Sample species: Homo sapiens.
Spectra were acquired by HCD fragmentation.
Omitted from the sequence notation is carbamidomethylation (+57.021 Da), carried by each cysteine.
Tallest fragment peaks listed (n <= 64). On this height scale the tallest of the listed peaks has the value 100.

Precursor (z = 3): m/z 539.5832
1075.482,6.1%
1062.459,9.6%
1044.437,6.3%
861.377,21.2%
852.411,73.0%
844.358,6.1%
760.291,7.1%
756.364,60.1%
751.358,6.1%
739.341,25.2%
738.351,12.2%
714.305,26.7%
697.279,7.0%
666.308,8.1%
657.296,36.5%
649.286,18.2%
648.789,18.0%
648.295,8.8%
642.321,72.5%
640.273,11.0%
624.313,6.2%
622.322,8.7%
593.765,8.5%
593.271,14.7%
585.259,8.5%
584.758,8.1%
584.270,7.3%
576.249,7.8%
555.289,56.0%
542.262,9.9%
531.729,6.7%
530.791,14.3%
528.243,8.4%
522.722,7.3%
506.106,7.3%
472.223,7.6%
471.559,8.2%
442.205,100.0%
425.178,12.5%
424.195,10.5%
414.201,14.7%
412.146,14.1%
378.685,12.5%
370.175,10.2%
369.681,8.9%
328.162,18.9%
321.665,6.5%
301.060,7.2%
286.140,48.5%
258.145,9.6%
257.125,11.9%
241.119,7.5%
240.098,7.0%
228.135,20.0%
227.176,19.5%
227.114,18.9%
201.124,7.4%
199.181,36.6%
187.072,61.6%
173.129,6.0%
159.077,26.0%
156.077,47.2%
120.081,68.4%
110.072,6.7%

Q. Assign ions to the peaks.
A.
- y4, 442.205
- y6, 642.321
- imm. F, 120.081
- b2, 187.072
- y7, 756.364
- y5, 555.289
- b3, 286.140
- y1, 156.077
- b7, 714.305
- a2, 159.077
- y7-17, 739.341
- b8, 861.377
- internal VQ, 228.135
- y3, 328.162
- y2, 227.114
- y11-18^2, 593.271
- b4, 414.201
- y4-17, 425.178
- y7^2, 378.685
- y7-18, 738.351
- internal QQ, 257.125
- y4-18, 424.195
- y7-17^2, 370.175
- b5, 542.262
- a3, 258.145
- b10, 1062.459
- y7-18^2, 369.681
- y11-17^2, 593.765
- y12^2, 666.308
- y9-17^2, 472.223
- internal SL, 201.124
- b7-17, 697.279
- imm. H, 110.072
- y6^2, 321.665
- b10-18, 1044.437
- y6-18, 624.313
- b8-17, 844.358
- y14^2, 751.358
- y10, 1075.482
- internal SL-28, 173.129

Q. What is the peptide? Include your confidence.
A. DAVQQDGFNSLNTAH
Match probability: 99%

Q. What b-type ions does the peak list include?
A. b2, b3, b4, b5, b7, b8 and b10.